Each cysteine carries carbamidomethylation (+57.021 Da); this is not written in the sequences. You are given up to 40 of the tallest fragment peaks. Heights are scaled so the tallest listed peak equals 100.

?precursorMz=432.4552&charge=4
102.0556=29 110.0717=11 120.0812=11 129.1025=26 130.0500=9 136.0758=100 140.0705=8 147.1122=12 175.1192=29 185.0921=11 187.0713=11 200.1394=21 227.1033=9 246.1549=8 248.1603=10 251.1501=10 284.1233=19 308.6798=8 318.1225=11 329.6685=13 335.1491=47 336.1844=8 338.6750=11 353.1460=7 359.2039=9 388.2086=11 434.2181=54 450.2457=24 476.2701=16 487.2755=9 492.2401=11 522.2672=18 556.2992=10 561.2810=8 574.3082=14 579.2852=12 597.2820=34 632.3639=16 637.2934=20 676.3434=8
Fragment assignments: 102.0556 [imm(E)] | 110.0717 [imm(H)] | 136.0758 [imm(Y)] | 175.1192 [y1+] | 185.0921 [int. SP] | 187.0713 [int. AD] | 251.1501 [b2+] | 284.1233 [int. PAD] | 318.1225 [y2-NH3+] | 335.1491 [y2+] | 336.1844 [b6++] | 388.2086 [b3+] | 434.2181 [y3+] | 487.2755 [b4+] | 492.2401 [b10-H2O++] | 556.2992 [b5-H2O+] | 574.3082 [b5+] | 597.2820 [y4+]
Likeliest peptide: LHHVSPADSGEYVCR - confident, 99%
Formula: C73H111N23O24S; Precursor mass error: +1.4 ppm; Intensity explained: 60%; Bonds covered: 9 of 14; Source protein: Basement membrane-specific heparan sulfate proteoglycan core protein (HSPG2, P98160)

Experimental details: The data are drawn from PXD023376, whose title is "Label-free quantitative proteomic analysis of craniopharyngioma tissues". Derived from Homo sapiens. Recorded for this sample: material: tumor tissue; clinical group: papillary craniopharyngioma. The sample was digested using trypsin. The instrument in this experiment was Q Exactive Plus; ions were fragmented by HCD.